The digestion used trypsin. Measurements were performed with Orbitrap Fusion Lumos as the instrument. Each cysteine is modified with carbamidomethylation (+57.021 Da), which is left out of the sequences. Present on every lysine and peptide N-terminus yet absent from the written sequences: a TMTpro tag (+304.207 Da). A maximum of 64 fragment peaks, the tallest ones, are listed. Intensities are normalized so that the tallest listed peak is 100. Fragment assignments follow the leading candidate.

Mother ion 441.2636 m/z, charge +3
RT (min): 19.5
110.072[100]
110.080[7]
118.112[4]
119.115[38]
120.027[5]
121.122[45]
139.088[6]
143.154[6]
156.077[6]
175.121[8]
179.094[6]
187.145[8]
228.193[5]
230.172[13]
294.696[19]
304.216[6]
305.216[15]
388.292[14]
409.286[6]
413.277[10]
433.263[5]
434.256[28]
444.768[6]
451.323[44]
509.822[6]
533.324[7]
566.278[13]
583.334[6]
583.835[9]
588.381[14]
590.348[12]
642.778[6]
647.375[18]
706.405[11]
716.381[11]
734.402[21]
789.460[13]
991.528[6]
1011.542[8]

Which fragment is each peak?
451.323 (y(1) +K) | 588.381 (y(2) +H) | 294.696 (y(2)++) | 789.460 (y(5) +GGS) | 444.768 (y(6)++ +V) | 434.256 (b(1) +E) | 533.324 (b(2) +V) | 590.348 (b(3) +G) | 647.375 (b(4) +G) | 734.402 (b(5) +S) | 716.381 (b(5)-H2O) | 706.405 (a(5)) | 110.072 (imm. H) | 305.216 (tag ion)

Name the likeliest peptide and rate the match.
EVGGSHK
Chance of being right: 0.99

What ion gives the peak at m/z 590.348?
The peak at m/z 590.348 comes from b(3), that is, the first 3 residues (EVG), charge 1+.

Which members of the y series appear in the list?
y1, y2, y5 and y6.

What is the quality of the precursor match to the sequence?
Error in ppm: +3.2 (calculated m/z 441.2622).